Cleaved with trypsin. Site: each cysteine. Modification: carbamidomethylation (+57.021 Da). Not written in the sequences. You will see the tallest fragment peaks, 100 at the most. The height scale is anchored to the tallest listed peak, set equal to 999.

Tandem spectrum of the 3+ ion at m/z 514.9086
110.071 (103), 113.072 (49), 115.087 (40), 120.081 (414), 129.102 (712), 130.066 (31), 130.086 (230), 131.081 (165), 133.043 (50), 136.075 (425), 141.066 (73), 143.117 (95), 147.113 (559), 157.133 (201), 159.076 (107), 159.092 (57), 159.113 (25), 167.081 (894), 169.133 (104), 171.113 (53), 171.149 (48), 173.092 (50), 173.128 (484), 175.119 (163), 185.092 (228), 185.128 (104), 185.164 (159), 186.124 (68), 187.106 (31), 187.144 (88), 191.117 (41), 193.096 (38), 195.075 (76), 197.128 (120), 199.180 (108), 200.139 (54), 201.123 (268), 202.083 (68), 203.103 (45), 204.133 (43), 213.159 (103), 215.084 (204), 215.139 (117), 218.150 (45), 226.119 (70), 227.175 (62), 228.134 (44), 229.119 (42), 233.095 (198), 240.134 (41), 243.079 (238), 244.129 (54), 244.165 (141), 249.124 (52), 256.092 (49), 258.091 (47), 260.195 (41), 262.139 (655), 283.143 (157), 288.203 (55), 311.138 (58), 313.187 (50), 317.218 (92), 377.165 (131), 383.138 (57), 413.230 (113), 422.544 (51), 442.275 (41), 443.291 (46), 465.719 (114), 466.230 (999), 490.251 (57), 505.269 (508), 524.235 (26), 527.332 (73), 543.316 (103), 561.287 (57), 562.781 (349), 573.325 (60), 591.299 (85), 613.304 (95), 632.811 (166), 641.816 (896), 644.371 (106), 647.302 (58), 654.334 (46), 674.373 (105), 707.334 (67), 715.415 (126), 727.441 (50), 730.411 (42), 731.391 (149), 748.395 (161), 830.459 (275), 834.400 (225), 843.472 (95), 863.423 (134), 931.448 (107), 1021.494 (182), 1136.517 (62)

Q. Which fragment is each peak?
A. y1 = 147.11, y2 = 262.14, y3 = 377.17, y4 = 490.25, y5 = 591.30, y8++ = 505.27, y9++ = 562.78, y10++ = 613.30, y11++ = 641.82, y12++ = 707.33, y1-H2O = 129.10, y1-NH3 = 130.09, y2-H2O = 244.13, y11-H2O++ = 632.81, b2-H2O = 243.08, a2 = 233.10, immonium Y = 136.08

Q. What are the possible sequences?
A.
1) EMGTDYRVTIDDK, 0.99